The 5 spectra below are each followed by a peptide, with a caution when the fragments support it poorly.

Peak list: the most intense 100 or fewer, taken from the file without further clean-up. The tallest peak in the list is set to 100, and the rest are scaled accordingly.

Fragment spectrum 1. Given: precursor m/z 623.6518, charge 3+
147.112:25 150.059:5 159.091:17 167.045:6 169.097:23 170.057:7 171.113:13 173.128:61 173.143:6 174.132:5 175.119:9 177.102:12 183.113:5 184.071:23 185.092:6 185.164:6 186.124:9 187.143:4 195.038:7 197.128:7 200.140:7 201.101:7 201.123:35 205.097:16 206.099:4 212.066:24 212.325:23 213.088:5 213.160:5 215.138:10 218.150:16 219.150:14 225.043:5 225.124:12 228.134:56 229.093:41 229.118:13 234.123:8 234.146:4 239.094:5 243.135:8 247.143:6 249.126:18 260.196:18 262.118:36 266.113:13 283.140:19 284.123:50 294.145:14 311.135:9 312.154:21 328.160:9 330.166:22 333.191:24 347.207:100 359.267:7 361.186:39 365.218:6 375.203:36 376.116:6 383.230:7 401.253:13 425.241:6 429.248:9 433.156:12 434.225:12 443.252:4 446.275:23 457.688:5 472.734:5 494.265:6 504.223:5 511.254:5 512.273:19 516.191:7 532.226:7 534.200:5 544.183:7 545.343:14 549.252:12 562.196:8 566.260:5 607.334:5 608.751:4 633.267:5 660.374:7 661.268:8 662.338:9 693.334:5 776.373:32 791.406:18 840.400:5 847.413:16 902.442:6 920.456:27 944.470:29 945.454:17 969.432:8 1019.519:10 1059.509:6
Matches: {"AVGHYNVAIPSDVSHFR": "low"}
Peak assignments: {"171.113": "b2+", "175.119": "y1+", "200.140": "a3+", "228.134": "b3+", "472.734": "y8++", "662.338": "b13++", "847.413": "y7+"}

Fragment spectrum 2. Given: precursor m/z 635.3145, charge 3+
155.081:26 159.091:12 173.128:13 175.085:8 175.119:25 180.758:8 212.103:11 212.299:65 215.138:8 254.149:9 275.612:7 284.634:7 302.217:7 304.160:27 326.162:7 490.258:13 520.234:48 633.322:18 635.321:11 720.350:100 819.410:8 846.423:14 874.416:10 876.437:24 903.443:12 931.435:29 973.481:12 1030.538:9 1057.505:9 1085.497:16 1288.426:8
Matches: {"FWRPGTEGPGVSISEER": "very high"}
Precursor mass error: -0.4 ppm; Explained intensity: 71%
Peak assignments: {"155.081": "internal-PG", "159.091": "W immonium", "175.119": "y1+", "212.103": "internal-GPG", "254.149": "internal-PGV", "304.160": "y2+", "490.258": "b3+", "520.234": "y4+", "633.322": "y5+", "720.350": "y6+", "819.410": "y7+", "846.423": "a7+", "874.416": "b7+", "876.437": "y8+", "903.443": "a8+", "931.435": "b8+", "973.481": "y9+", "1085.497": "b10+"}

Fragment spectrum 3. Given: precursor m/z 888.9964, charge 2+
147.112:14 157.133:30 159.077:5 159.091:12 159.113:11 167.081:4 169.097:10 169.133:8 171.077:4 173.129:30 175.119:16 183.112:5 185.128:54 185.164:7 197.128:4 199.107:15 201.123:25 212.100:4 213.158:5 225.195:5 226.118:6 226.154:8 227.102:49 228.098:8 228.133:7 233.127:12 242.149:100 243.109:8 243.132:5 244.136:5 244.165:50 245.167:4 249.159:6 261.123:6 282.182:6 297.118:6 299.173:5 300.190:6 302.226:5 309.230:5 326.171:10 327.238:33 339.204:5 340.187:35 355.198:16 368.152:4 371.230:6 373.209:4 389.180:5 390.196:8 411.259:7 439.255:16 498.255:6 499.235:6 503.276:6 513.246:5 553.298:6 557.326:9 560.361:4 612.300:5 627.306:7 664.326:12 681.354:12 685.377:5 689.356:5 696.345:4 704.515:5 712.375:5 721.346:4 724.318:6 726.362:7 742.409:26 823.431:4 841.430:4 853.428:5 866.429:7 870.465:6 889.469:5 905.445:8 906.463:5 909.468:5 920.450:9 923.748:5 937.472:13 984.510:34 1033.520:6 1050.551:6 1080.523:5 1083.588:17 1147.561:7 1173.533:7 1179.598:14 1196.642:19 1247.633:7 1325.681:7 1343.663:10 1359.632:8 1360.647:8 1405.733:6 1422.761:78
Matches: {"ALGIPELVNQGQALEPK": "very high"}
Precursor mass error: +0.1 ppm; Explained intensity: 54%
Peak assignments: {"147.112": "y1+", "157.133": "a2+", "185.128": "b2+", "185.164": "internal-LV-CO", "199.107": "internal-PE-CO", "213.158": "internal-LV", "226.154": "y2-H2O+", "227.102": "internal-PE", "242.149": "b3+", "243.109": "internal-NQ", "243.132": "internal-EL", "244.165": "y2+", "245.167": "y2+ isotope", "340.187": "internal-IPE", "355.198": "y3-H2O+", "373.209": "y3+", "439.255": "internal-PELV", "553.298": "internal-PELVN", "557.326": "y5+", "681.354": "internal-PELVNQ", "685.377": "y6+", "742.409": "y7+", "853.428": "y8-NH3+", "870.465": "y8+", "984.510": "y9+", "1083.588": "y10+", "1196.642": "y11+", "1405.733": "y13-NH3+", "1422.761": "y13+"}

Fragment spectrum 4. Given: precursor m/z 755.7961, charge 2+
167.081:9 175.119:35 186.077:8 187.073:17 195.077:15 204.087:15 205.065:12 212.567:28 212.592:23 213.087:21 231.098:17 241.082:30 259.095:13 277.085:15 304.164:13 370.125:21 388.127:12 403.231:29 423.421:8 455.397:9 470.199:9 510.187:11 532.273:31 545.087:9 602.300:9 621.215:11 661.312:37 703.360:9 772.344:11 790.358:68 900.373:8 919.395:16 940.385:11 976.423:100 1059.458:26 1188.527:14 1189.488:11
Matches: {"EEEM(ox)GEEEEVER": "very high"}
Precursor mass error: -0.0 ppm; Explained intensity: 68%
Peak assignments: {"175.119": "y1+", "187.073": "internal-GE", "205.065": "internal-M(ox)G", "231.098": "a2+", "241.082": "b2-H2O+", "259.095": "b2+", "277.085": "internal-EM(ox)", "304.164": "y2+", "370.125": "b3-H2O+", "388.127": "b3+", "403.231": "y3+", "532.273": "y4+", "661.312": "y5+", "772.344": "y6-H2O+", "790.358": "y6+", "919.395": "y7+", "976.423": "y8+", "1059.458": "y9-CH4SO+"}

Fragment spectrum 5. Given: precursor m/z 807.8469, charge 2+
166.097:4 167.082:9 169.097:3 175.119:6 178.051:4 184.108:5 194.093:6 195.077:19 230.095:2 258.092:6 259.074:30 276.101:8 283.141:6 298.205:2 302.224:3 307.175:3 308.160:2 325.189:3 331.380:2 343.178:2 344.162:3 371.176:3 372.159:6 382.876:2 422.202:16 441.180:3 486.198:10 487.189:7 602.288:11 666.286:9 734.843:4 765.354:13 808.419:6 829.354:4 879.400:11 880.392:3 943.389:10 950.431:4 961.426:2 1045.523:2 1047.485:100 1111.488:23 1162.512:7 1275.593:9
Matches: {"QM(ox)LDPANYGTGM(ox)ER": "high"}
Precursor mass error: -1.3 ppm; Explained intensity: 72%
Peak assignments: {"175.119": "y1+", "258.092": "b2-H2O+", "259.074": "b2-NH3+", "276.101": "b2+", "283.141": "internal-PAN", "325.189": "b3-CH4SO+", "371.176": "b3-H2O+", "372.159": "b3-NH3+", "486.198": "b4-H2O+", "487.189": "b4-NH3+", "602.288": "y6-CH4SO+", "666.286": "y6+", "765.354": "y7-CH4SO+", "829.354": "y7+", "879.400": "y8-CH4SO+", "943.389": "y8+", "950.431": "y9-CH4SO+", "1047.485": "y10-CH4SO+", "1111.488": "y10+", "1162.512": "y11-CH4SO+", "1275.593": "y12-CH4SO+"}

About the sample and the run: Source species: Homo sapiens. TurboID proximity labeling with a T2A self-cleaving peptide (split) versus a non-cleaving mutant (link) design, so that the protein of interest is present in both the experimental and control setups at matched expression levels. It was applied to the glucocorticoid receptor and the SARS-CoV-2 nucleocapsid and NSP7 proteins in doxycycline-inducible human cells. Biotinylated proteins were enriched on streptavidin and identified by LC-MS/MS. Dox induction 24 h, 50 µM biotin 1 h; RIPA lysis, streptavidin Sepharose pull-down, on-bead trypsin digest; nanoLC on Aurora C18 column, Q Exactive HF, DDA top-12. Digest: trypsin. MS used: Q Exactive HF. Multiply charged fragments may be listed at their singly charged m/z, since the data were charge-deconvoluted.